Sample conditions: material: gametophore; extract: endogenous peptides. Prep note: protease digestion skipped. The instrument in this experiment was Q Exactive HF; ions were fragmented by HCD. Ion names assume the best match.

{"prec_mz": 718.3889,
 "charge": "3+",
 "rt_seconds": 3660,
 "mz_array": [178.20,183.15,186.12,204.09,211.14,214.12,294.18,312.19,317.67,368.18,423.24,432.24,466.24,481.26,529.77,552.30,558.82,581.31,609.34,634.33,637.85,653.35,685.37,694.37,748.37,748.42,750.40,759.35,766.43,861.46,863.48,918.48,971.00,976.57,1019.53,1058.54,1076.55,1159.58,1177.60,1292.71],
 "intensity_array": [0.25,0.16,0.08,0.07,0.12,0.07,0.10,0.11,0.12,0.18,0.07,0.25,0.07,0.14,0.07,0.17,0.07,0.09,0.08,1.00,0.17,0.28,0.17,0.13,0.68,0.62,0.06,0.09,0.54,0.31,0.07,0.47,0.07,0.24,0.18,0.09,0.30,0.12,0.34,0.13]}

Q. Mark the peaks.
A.
- y4, 466.24
- y6 +PA, 634.33
- y6²⁺, 317.67
- y7 +N, 748.37
- y8 +I, 861.46
- y9 +G, 918.48
- y10 +T, 1019.53
- y11 +G, 1076.55
- y12 +T, 1177.60
- y14²⁺ +PI, 694.37
- b3 +MVH, 368.18
- b4 +L, 481.26
- b5 +A, 552.30
- b6 +T, 653.35
- b7 +I, 766.43
- b8 +P, 863.48
- b8²⁺, 432.24
- b9 +I, 976.57
- b13, 1292.71
- y11-H2O, 1058.54
- y11-H2O²⁺, 529.77
- y12-H2O, 1159.58
- y14-H2O²⁺, 685.37
- b7-H2O, 748.42
- b8-H2O²⁺, 423.24
- b11-H2O²⁺, 558.82
- b12-H2O²⁺, 609.34
- b13-H2O²⁺, 637.85
- internal IP-CO, 183.15
- internal IP, 211.14
- internal TIP-H2O, 294.18
- internal TIP, 312.19

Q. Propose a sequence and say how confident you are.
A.
- MVHLATIPITGTGINPARSFG | 99%

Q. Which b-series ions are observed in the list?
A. b3, b4, b5, b6, b7, b8, b9 and b13.

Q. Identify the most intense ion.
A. Peak m/z 634.33 -> y6: the last 6 residues (PARSFG), charge 1+.